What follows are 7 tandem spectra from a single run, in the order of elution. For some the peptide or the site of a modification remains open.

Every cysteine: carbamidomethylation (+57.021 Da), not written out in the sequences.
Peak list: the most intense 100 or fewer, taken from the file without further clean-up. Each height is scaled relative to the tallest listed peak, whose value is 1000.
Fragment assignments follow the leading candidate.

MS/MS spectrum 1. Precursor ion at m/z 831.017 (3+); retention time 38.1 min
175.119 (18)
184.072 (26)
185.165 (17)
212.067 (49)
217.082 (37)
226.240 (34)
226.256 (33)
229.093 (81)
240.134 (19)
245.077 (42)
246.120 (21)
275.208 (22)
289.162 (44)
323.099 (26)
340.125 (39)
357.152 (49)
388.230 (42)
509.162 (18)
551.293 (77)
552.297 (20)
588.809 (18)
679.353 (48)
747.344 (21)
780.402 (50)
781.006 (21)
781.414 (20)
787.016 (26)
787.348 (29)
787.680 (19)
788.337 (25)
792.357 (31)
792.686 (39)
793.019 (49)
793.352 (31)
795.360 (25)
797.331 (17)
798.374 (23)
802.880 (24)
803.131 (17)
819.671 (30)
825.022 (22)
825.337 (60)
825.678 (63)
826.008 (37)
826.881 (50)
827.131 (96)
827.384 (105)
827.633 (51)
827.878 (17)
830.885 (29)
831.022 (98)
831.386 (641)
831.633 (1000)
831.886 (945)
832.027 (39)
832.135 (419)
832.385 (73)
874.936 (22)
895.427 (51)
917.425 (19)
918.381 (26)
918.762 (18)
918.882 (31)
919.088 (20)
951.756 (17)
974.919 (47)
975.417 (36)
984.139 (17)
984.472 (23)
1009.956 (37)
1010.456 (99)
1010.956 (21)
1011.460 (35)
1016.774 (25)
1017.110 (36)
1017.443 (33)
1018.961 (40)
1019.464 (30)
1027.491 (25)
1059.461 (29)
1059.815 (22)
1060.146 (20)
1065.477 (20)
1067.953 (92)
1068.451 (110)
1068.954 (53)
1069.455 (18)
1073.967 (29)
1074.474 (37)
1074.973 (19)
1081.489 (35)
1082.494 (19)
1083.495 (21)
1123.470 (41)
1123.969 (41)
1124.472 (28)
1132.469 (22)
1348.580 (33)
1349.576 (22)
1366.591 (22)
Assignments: 175.119 [y1+] | 289.162 [y2+] | 388.230 [y3+] | 551.293 [y4+] | 679.353 [y5+] | 780.402 [y6+] | 895.427 [y7+] | 1010.456 [y8+] | 1081.489 [y9+] | 918.381 [y15++] | 974.919 [y16++] | 1067.953 [y18++] | 229.093 [b2+] | 357.152 [b3+] | 1366.591 [y12-H3PO4+] | 1018.961 [y18-H3PO4++] | 1123.470 [y19-NH3++] | 212.067 [b2-NH3+] | 340.125 [b3-NH3+] | 825.022 [p-H2O+++] | 825.337 [p-NH3+++] | 831.022 [p+++] | 217.082 [int DT] | 552.297 [y4+ 13C] | 825.678 [p-NH3+++ 13C] | 826.008 [p-NH3+++ 13C2] | 918.882 [y15++ 13C] | 975.417 [y16++ 13C] | 1011.460 [y8+ 13C] | 1019.464 [y18-H3PO4++ 13C] | 1068.451 [y18++ 13C] | 1068.954 [y18++ 13C2] | 1069.455 [y18++ 13C3] | 1082.494 [y9+ 13C] | 1083.495 [y9+ 13C2] | 1123.969 [y19-NH3++ 13C] | 1124.472 [y19-NH3++ 13C2]
Candidate: NNQGELNEKSS[Phospho]EADDTQYVNR (weak, 60%); NNQGELNEKS[Phospho]SEADDTQYVNR (weak, 40%)
Positional isomers that this scan does not fully resolve.

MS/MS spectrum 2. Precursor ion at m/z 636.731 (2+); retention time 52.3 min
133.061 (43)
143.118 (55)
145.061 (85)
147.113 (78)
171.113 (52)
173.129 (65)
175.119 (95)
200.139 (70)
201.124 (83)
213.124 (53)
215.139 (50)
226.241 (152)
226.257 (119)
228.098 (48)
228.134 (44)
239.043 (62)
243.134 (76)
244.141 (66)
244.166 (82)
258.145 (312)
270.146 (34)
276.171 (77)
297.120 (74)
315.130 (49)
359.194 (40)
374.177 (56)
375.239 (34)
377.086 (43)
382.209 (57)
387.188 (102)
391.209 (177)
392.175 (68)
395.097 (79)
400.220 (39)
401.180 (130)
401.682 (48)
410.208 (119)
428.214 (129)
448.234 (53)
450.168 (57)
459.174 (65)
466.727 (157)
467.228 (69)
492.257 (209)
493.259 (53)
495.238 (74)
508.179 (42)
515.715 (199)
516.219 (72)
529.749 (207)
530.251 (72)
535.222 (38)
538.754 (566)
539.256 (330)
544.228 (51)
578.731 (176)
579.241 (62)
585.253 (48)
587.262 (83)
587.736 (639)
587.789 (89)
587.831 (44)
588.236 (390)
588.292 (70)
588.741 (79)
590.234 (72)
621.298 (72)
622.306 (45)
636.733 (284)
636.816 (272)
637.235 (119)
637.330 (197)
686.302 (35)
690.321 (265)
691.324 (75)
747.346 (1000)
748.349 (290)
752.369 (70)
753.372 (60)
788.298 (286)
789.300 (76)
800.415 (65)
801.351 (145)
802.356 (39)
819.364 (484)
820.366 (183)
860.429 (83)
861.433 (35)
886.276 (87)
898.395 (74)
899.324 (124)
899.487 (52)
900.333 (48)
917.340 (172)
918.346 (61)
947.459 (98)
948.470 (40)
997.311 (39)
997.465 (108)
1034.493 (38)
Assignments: 175.119 [y1+] | 590.234 [y4+] | 886.276 [y6+] | 145.061 [b2+] | 258.145 [b3+] | 387.188 [b4+] | 244.141 [y2-H3PO4+] | 391.209 [y3-H3PO4+] | 492.257 [y4-H3PO4+] | 621.298 [y5-H3PO4+] | 788.298 [y6-H3PO4+] | 917.340 [y7-H3PO4+] | 997.311 [y7-H2O+] | 459.174 [y7-H3PO4++] | 515.715 [y8-H3PO4++] | 544.228 [y9-H3PO4++] | 585.253 [b6-H3PO4+] | 686.302 [b7-H3PO4+] | 359.194 [a4+] | 636.733 [p++] | 493.259 [y4-H3PO4+ 13C] | 516.219 [y8-H3PO4++ 13C] | 622.306 [y5-H3PO4+ 13C] | 637.235 [p++ 13C] | 789.300 [y6-H3PO4+ 13C] | 918.346 [y7-H3PO4+ 13C]
Candidate: SGLES[Phospho]ETFS[Phospho]R (very strong, 99%)
Formula: C46H75N13O25P2
Matched intensity: 24%
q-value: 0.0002

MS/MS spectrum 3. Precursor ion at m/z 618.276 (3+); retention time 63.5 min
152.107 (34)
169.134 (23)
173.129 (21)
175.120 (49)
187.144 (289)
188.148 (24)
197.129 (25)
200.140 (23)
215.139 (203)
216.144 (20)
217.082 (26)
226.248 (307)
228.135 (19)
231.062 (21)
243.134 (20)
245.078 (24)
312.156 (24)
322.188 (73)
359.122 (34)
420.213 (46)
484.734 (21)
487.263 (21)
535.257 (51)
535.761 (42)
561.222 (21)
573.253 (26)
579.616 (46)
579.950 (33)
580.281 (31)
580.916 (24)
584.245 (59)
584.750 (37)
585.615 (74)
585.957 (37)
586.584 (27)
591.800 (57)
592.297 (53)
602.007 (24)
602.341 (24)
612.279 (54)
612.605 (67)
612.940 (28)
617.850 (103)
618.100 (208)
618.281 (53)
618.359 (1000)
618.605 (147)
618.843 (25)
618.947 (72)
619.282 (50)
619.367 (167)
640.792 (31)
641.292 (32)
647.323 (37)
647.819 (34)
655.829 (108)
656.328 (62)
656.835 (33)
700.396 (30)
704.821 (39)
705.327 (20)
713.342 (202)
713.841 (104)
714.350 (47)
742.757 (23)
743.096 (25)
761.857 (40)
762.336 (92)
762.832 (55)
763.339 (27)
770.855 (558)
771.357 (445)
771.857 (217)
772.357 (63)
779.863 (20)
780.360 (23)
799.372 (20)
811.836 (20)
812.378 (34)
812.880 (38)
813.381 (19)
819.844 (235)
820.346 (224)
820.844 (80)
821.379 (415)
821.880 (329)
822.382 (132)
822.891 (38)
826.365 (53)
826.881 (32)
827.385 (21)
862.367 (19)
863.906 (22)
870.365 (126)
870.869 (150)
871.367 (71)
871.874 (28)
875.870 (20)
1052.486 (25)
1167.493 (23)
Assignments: 175.120 [y1+] | 322.188 [y2+] | 1167.493 [y8+] | 584.245 [y8++] | 640.792 [y9++] | 704.821 [y10++] | 762.336 [y11++] | 819.844 [y12++] | 870.365 [y13++] | 215.139 [b2+] | 573.253 [b5+] | 420.213 [y6-H3PO4++] | 484.734 [y7-H3PO4++] | 535.257 [y8-H3PO4++] | 591.800 [y9-H3PO4++] | 655.829 [y10-H3PO4++] | 713.342 [y11-H3PO4++] | 770.855 [y12-H3PO4++] | 821.379 [y13-H3PO4++] | 197.129 [b2-H2O+] | 312.156 [b3-H2O+] | 187.144 [a2+] | 585.615 [p-H3PO4+++] | 612.279 [p-H2O+++] | 612.605 [p-NH3+++] | 618.281 [p+++] | 217.082 [int TD] | 231.062 [int DD] | 359.122 [int DDQ] | 188.148 [a2+ 13C] | 216.144 [b2+ 13C] | 535.761 [y8-H3PO4++ 13C] | 584.750 [y8++ 13C] | 592.297 [y9-H3PO4++ 13C] | 612.940 [p-NH3+++ 13C] | 641.292 [y9++ 13C] | 656.328 [y10-H3PO4++ 13C] | 656.835 [y10-H3PO4++ 13C2] | 705.327 [y10++ 13C] | 713.841 [y11-H3PO4++ 13C] | 762.832 [y11++ 13C] | 763.339 [y11++ 13C2] | 771.357 [y12-H3PO4++ 13C] | 771.857 [y12-H3PO4++ 13C2] | 772.357 [y12-H3PO4++ 13C3] | 820.346 [y12++ 13C] | 820.844 [y12++ 13C2] | 821.880 [y13-H3PO4++ 13C] | 822.382 [y13-H3PO4++ 13C2] | 870.869 [y13++ 13C] | 871.367 [y13++ 13C2] | 871.874 [y13++ 13C3]
Candidate: LTDDQITEYRES[Phospho]FR (very strong, 99%)
Formula: C76H118N21O31P
Matched intensity: 63%

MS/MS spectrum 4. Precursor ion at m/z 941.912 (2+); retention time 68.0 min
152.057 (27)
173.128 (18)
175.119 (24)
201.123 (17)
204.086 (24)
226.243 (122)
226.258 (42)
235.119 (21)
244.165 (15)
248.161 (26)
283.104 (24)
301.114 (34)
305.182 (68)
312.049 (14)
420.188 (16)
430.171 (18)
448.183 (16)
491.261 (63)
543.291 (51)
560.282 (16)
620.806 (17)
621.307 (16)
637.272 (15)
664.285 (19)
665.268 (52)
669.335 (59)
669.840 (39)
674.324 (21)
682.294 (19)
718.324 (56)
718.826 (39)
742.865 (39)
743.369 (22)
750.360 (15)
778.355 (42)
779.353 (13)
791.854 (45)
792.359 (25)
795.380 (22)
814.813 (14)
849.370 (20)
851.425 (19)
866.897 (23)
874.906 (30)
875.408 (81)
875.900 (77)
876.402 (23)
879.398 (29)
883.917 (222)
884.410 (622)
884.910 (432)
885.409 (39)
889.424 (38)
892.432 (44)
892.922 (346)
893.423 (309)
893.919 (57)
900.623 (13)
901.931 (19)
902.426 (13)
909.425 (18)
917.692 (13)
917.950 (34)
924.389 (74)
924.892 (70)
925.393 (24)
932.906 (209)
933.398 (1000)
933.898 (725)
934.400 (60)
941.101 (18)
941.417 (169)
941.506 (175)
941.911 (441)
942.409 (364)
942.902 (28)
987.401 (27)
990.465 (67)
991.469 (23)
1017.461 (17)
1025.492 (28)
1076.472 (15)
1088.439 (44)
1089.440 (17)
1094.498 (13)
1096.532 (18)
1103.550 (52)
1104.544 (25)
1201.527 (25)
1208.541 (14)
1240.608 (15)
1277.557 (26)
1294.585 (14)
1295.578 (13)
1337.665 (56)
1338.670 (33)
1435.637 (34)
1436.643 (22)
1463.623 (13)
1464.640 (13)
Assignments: 248.161 [y2+] | 305.182 [y3+] | 491.261 [y4+] | 987.401 [y8+] | 1088.439 [y9+] | 1201.527 [y10+] | 1435.637 [y12+] | 718.324 [y12++] | 791.854 [y13++] | 849.370 [y14++] | 301.114 [b3+] | 448.183 [b4+] | 682.294 [b6+] | 795.380 [b7+] | 560.282 [y5-H3PO4+] | 674.324 [y6-H3PO4+] | 889.424 [y8-H3PO4+] | 990.465 [y9-H3PO4+] | 1103.550 [y10-H3PO4+] | 1240.608 [y11-H3PO4+] | 620.806 [y11-H3PO4++] | 1337.665 [y12-H3PO4+] | 669.335 [y12-H3PO4++] | 742.865 [y13-H3PO4++] | 283.104 [b3-H2O+] | 430.171 [b4-H2O+] | 664.285 [b6-H2O+] | 665.268 [b6-NH3+] | 778.355 [b7-NH3+] | 879.398 [b8-NH3+] | 1094.498 [b10-NH3+] | 1208.541 [b11-NH3+] | 1294.585 [b12-H3PO4+] | 420.188 [a4+] | 892.922 [p-H3PO4++] | 932.906 [p-H2O++] | 933.398 [p-NH3++] | 941.911 [p++] | 235.119 [int PH] | 621.307 [y11-H3PO4++ 13C] | 669.840 [y12-H3PO4++ 13C] | 718.826 [y12++ 13C] | 743.369 [y13-H3PO4++ 13C] | 779.353 [b7-NH3+ 13C] | 792.359 [y13++ 13C] | 893.423 [p-H3PO4++ 13C] | 893.919 [p-H3PO4++ 13C2] | 933.898 [p-NH3++ 13C] | 934.400 [p-NH3++ 13C2] | 942.409 [p++ 13C] | 991.469 [y9-H3PO4+ 13C] | 1089.440 [y9+ 13C] | 1295.578 [b12-H3PO4+ 13C] | 1338.670 [y12-H3PO4+ 13C] | 1436.643 [y12+ 13C]
Candidate: QGDFPHLTSQNS[Phospho]WGTK (very strong, 99%)
Formula: C79H116N23O29P
Matched intensity: 63%
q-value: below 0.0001

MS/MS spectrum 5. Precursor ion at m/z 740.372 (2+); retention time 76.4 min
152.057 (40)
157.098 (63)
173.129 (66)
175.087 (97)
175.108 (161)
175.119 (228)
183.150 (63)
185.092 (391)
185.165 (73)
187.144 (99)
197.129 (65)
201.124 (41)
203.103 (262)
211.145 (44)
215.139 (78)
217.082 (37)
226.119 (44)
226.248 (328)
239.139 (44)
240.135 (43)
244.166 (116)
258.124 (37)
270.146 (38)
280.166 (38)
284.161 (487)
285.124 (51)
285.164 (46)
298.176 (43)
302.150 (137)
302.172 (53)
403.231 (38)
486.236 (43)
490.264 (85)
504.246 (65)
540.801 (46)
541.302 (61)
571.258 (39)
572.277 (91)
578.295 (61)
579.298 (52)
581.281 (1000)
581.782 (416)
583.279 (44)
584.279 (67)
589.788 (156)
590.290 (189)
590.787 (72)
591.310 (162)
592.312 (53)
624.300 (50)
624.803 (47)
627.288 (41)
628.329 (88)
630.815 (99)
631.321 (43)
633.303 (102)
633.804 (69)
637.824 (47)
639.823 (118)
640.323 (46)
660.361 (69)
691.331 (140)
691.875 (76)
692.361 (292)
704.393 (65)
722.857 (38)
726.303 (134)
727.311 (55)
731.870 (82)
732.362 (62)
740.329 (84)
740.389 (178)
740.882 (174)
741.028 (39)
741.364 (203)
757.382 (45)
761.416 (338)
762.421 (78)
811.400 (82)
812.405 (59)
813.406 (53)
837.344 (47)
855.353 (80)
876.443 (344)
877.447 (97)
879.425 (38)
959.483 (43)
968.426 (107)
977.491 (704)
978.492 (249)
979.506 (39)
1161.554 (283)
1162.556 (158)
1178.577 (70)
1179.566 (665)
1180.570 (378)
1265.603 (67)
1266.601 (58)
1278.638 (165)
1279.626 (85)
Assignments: 726.303 [y6+] | 855.353 [y7+] | 968.426 [y8+] | 1178.577 [y10+] | 589.788 [y10++] | 1265.603 [y11+] | 633.303 [y11++] | 215.139 [b2+] | 302.172 [b3+] | 628.329 [y6-H3PO4+] | 757.382 [y7-H3PO4+] | 837.344 [y7-H2O+] | 1161.554 [y10-NH3+] | 540.801 [y10-H3PO4++] | 581.281 [y10-NH3++] | 624.300 [y11-H2O++] | 197.129 [b2-H2O+] | 284.161 [b3-H2O+] | 187.144 [a2+] | 731.870 [p-NH3++] | 280.166 [int SPL-H2O] | 298.176 [int SPL] | 285.164 [b3-H2O+ 13C] | 541.302 [y10-H3PO4++ 13C] | 581.782 [y10-NH3++ 13C] | 590.290 [y10++ 13C] | 590.787 [y10++ 13C2] | 624.803 [y11-H2O++ 13C] | 633.804 [y11++ 13C] | 727.311 [y6+ 13C] | 1162.556 [y10-NH3+ 13C] | 1266.601 [y11+ 13C]
Candidate: ITSPLLEPS[Phospho]SVEK (weak, 50%); ITSPLLEPSS[Phospho]VEK (weak, 40%)
Positional isomers that this scan does not fully resolve.

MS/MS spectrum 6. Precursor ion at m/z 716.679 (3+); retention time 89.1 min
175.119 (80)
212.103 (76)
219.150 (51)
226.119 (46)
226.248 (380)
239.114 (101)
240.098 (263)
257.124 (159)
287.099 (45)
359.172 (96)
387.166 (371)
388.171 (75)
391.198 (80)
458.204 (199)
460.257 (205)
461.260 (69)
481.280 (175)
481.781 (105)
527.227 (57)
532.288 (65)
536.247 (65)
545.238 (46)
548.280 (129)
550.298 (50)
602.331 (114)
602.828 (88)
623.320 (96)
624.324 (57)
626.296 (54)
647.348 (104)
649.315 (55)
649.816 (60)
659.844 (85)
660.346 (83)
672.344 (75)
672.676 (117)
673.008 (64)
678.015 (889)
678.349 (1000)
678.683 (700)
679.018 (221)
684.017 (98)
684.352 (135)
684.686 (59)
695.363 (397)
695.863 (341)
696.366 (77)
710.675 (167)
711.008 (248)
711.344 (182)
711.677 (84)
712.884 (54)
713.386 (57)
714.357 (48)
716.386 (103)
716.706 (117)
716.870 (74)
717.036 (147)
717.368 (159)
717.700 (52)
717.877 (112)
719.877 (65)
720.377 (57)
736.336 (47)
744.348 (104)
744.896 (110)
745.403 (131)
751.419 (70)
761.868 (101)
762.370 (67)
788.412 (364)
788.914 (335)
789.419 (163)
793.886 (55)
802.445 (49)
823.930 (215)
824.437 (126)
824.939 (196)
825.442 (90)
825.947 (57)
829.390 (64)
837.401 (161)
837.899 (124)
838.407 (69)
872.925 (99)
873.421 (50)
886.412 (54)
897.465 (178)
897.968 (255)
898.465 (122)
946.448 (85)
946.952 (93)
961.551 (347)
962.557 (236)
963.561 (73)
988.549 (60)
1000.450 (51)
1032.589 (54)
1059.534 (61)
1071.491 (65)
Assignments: 1059.534 [y8+] | 744.348 [y13++] | 793.886 [y14++] | 837.401 [y15++] | 872.925 [y16++] | 946.448 [y17++] | 257.124 [b2+] | 460.257 [y4-H3PO4+] | 623.320 [y5-H3PO4+] | 751.419 [y6-H3PO4+] | 961.551 [y8-H3PO4+] | 481.280 [y8-H3PO4++] | 1032.589 [y9-H3PO4+] | 602.331 [y11-H3PO4++] | 659.844 [y12-H3PO4++] | 695.363 [y13-H3PO4++] | 744.896 [y14-H3PO4++] | 788.412 [y15-H3PO4++] | 823.930 [y16-H3PO4++] | 897.465 [y17-H3PO4++] | 239.114 [b2-H2O+] | 240.098 [b2-NH3+] | 387.166 [b3-NH3+] | 458.204 [b4-NH3+] | 545.238 [b5-NH3+] | 829.390 [b8-H2O+] | 886.412 [b9-H2O+] | 1000.450 [b10-H2O+] | 1071.491 [b11-H2O+] | 684.017 [p-H3PO4+++] | 710.675 [p-H2O+++] | 711.008 [p-NH3+++] | 287.099 [int DGN] | 388.171 [b3-NH3+ 13C] | 461.260 [y4-H3PO4+ 13C] | 481.781 [y8-H3PO4++ 13C] | 602.828 [y11-H3PO4++ 13C] | 624.324 [y5-H3PO4+ 13C] | 660.346 [y12-H3PO4++ 13C] | 684.352 [p-H3PO4+++ 13C] | 684.686 [p-H3PO4+++ 13C2] | 695.863 [y13-H3PO4++ 13C] | 696.366 [y13-H3PO4++ 13C2] | 711.344 [p-NH3+++ 13C] | 711.677 [p-NH3+++ 13C2] | 745.403 [y14-H3PO4++ 13C] | 788.914 [y15-H3PO4++ 13C] | 789.419 [y15-H3PO4++ 13C2] | 824.437 [y16-H3PO4++ 13C] | 824.939 [y16-H3PO4++ 13C2] | 825.442 [y16-H3PO4++ 13C3] | 837.899 [y15++ 13C] | 838.407 [y15++ 13C2] | 873.421 [y16++ 13C] | 897.968 [y17-H3PO4++ 13C] | 898.465 [y17-H3PO4++ 13C2] | 946.952 [y17++ 13C] | 962.557 [y8-H3PO4+ 13C] | 963.561 [y8-H3PO4+ 13C2]
Candidate: QQFASVADGNAPLKYPS[Phospho]FK (very strong, 99%)
Formula: C95H143N24O31P
Matched intensity: 58%
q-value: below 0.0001

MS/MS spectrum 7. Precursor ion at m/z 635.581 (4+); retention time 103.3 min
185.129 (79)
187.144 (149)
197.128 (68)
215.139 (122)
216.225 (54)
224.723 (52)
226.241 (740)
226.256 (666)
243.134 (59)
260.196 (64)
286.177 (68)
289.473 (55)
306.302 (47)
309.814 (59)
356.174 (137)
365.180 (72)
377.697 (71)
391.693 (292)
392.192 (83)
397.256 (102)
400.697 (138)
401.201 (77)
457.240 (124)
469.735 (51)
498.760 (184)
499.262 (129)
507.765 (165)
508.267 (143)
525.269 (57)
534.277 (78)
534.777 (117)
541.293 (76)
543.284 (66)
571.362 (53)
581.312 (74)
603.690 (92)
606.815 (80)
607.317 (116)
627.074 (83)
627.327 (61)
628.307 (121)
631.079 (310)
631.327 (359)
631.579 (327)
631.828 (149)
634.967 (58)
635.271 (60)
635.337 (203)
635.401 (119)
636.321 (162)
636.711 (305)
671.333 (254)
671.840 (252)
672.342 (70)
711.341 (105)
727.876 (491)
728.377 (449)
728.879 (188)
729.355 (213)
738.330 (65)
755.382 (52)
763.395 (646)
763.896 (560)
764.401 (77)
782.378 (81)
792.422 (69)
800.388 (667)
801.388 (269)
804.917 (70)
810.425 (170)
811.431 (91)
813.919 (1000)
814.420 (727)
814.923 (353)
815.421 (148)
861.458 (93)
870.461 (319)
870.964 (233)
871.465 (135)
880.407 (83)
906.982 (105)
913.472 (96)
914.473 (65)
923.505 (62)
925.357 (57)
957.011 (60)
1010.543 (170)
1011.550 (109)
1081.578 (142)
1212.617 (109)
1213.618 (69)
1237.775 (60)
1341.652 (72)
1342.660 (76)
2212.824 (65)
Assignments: 260.196 [y2+] | 397.256 [y3+] | 810.425 [y6+] | 923.505 [y7+] | 1010.543 [y8+] | 1081.578 [y9+] | 541.293 [y9++] | 1212.617 [y10+] | 606.815 [y10++] | 1341.652 [y11+] | 671.333 [y11++] | 727.876 [y12++] | 763.395 [y13++] | 813.919 [y14++] | 870.461 [y15++] | 628.307 [b7+] | 729.355 [b8+] | 365.180 [b8++] | 800.388 [b9+] | 400.697 [b9++] | 913.472 [b10+] | 457.240 [b10++] | 507.765 [b11++] | 543.284 [b12++] | 792.422 [y6-H2O+] | 804.917 [y14-H2O++] | 861.458 [y15-H2O++] | 711.341 [b8-H2O+] | 356.174 [b8-H2O++] | 782.378 [b9-H2O+] | 391.693 [b9-H2O++] | 498.760 [b11-H2O++] | 534.277 [b12-H2O++] | 631.079 [p-H2O++++] | 631.327 [p-NH3++++] | 185.129 [int AL] | 187.144 [int LT-CO] | 197.128 [int LT-H2O] | 215.139 [int LT] | 243.134 [int LE] | 286.177 [int TAL] | 392.192 [b9-H2O++ 13C] | 401.201 [b9++ 13C] | 499.262 [b11-H2O++ 13C] | 508.267 [b11++ 13C] | 607.317 [y10++ 13C] | 631.579 [p-NH3++++ 13C] | 631.828 [p-NH3++++ 13C2] | 671.840 [y11++ 13C] | 672.342 [y11++ 13C2] | 728.377 [y12++ 13C] | 728.879 [y12++ 13C2] | 763.896 [y13++ 13C] | 764.401 [y13++ 13C2] | 801.388 [b9+ 13C] | 811.431 [y6+ 13C] | 814.420 [y14++ 13C] | 814.923 [y14++ 13C2] | 815.421 [y14++ 13C3] | 870.964 [y15++ 13C] | 871.465 [y15++ 13C2] | 914.473 [b10+ 13C] | 1011.550 [y8+ 13C] | 1213.618 [y10+ 13C] | 1342.660 [y11+ 13C]
Candidate: AGNKGAETALTALEMASLFEHHLK (very strong, 99%)
Formula: C111H179N31O35S
Matched intensity: 77%
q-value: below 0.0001

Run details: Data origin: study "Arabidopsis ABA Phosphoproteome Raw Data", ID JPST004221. This sample is of Arabidopsis thaliana origin. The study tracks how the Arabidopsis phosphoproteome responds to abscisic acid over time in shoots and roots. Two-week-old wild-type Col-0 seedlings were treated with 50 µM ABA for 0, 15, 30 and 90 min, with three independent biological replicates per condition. Recorded for this sample: strain: Col-0; genotype: wild type; material: shoot; treatment: abscisic acid (ABA); dose: 50 µM; time: 90 min; extract: phosphopeptide enrichment (HAMMOC). Proteins were subjected to digestion with trypsin. Fragmentation by HCD; spectra measured on Q Exactive.